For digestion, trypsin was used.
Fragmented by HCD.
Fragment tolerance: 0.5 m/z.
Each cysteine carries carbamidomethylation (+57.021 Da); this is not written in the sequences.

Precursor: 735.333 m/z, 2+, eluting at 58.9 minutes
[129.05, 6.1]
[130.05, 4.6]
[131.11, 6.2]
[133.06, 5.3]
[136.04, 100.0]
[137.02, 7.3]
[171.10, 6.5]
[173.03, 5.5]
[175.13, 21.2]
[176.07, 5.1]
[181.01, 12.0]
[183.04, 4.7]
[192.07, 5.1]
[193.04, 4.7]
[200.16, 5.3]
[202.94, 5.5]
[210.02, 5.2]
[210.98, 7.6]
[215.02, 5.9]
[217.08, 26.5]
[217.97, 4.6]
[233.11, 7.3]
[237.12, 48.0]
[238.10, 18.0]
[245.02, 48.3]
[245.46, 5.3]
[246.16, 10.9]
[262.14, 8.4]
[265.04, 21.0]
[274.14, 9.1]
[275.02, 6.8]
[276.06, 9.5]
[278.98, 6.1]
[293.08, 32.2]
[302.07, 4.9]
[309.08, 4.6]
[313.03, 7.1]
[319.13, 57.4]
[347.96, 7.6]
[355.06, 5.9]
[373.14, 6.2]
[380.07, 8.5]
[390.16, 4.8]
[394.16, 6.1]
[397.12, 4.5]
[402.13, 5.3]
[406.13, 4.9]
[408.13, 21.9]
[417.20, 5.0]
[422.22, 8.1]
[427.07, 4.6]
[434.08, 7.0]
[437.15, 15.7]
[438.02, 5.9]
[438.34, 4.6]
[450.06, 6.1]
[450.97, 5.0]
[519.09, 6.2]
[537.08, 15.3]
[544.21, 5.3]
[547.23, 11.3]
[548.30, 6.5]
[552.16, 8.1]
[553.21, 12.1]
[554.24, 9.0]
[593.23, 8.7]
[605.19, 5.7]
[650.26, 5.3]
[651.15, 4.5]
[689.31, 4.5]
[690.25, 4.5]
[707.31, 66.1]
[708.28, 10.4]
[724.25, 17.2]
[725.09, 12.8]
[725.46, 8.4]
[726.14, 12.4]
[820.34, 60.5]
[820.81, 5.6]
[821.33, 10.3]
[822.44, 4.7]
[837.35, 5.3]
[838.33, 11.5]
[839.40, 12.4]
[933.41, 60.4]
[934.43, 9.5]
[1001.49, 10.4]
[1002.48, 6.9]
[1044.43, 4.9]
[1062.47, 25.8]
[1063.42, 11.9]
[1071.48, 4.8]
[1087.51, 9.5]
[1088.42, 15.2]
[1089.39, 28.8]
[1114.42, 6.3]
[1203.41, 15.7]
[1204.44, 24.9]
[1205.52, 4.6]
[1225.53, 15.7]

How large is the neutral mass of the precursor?
In daltons, 1468.651, from (m/z − 1.00728) × 2.

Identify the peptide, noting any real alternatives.
DEYELLCLDGSR (confidence 0.99)

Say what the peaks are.
imm Y	136.04
y1	175.13
a2	217.08
b2	245.02
y2	262.14
y3-NH3	302.07
y3	319.13
a3	380.07
b3-H2O	390.16
b3	408.13
y4-NH3	417.20
y4	434.08
b4-H2O	519.09
b4	537.08
y5	547.23
b5	650.26
y6-H2O	689.31
y6	707.31
y6 isotope	708.28
y7	820.34
y8	933.41
y8 isotope	934.43
y9-H2O	1044.43
y9	1062.47
y9 isotope	1063.42
y10	1225.53